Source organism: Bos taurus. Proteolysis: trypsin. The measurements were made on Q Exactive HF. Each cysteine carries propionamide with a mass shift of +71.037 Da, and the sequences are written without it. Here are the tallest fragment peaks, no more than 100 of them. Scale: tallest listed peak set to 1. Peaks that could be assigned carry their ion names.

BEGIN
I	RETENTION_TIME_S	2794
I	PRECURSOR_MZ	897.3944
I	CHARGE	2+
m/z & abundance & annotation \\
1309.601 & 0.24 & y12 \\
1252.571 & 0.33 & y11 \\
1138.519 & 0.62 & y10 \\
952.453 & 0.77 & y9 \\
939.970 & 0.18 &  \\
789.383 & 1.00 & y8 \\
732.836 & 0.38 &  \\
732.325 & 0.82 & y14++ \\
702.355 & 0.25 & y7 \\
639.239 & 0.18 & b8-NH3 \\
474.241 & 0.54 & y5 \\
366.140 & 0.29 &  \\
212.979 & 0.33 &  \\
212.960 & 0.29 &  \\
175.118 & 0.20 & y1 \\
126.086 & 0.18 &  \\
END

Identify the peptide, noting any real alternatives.
#1 SEGGPGGNWYSLDNGGAR (high, 99%)

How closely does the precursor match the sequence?
The theoretical value, m/z 897.3955, yields a relative error of -1.2 ppm.

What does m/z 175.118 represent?
The peak at m/z 175.118 is assigned to y1, which represents the last residue (R), charge 1+.